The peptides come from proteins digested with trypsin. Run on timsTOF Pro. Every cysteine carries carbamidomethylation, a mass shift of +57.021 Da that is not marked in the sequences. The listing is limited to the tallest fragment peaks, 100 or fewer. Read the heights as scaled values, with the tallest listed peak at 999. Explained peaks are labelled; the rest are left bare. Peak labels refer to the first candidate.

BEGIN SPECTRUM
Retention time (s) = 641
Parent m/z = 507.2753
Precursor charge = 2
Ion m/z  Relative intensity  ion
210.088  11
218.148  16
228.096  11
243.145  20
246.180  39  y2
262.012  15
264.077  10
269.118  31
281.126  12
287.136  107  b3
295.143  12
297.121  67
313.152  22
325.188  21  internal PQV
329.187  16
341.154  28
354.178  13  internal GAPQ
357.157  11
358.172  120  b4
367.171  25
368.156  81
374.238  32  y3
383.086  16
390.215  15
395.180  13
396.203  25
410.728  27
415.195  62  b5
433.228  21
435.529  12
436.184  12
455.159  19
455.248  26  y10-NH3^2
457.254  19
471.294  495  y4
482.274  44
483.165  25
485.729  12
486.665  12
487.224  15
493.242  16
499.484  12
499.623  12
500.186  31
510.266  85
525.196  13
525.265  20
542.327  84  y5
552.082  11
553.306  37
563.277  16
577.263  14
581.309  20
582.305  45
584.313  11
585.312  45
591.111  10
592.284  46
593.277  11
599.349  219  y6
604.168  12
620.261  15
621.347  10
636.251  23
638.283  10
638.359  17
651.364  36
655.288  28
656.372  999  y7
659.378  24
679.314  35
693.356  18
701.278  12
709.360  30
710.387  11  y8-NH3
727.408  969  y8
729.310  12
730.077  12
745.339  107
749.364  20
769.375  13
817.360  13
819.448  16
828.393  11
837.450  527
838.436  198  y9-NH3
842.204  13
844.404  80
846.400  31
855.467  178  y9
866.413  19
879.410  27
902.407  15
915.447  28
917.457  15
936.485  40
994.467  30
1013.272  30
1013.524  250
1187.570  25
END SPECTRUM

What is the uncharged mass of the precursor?
Take the m/z, subtract 1.00728, multiply what remains by 2, and you get 1012.536 Da.

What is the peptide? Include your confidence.
SAQAGGAPQVK
Conf.: very strong, 99%

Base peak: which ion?
That's y7 at m/z 656.372, in other words the last 7 residues (GGAPQVK), charge 1+.

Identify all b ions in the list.
b3, b4 and b5.

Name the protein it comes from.
Efflux transporter, RND family, MFP subunit (Fjoh_4132, A5FCD4), residues 25 to 35.

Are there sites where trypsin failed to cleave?
No.